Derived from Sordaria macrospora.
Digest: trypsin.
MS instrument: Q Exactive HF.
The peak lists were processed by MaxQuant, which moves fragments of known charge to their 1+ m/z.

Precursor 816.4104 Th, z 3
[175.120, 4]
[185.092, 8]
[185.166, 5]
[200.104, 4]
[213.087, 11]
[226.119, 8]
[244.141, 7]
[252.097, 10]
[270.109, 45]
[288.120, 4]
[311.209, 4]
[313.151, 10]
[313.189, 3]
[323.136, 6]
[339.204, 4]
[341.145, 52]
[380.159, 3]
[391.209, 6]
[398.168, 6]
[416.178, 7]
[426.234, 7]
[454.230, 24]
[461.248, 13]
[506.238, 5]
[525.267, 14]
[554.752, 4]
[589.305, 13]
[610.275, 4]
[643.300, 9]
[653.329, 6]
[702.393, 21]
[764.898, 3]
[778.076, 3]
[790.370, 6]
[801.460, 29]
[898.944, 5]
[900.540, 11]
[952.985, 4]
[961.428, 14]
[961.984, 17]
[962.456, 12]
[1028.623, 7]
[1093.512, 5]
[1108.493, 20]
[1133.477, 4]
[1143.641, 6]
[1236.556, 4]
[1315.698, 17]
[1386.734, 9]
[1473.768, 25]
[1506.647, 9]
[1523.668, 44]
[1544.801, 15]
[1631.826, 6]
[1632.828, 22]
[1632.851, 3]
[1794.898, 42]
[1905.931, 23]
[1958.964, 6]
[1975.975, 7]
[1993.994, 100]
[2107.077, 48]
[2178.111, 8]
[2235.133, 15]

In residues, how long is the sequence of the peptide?
25 residues.

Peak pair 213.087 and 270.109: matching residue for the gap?
Gap: 57.022 | Match: glycine (G) | Residue mass: 57.021

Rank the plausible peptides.
DPGAIAQYSASAGDDKVVIQGATGR
Est. probability: 99%
Next best: none

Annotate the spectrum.
175.120  y1
185.092  a2
200.104  int(AQ)
213.087  b2
226.119  int(PGA)
252.097  b3-H2O
270.109  b3
313.151  a4
313.189  int(IAQ)
323.136  b4-H2O
339.204  int(PGAI)
341.145  b4
416.178  int(GDDK)
426.234  a5
454.230  b5
461.248  y5
525.267  b6
589.305  y6
653.329  b7
702.393  y7
801.460  y8
952.985  y19-H2O 2+
961.984  y19 2+
1028.623  y10
1143.641  y11
1315.698  y13
1386.734  y14
1473.768  y15
1544.801  y16
1631.826  y17
1794.898  y18
1905.931  y19-NH3
1975.975  y20-H2O
1993.994  y20
2107.077  y21
2178.111  y22
2235.133  y23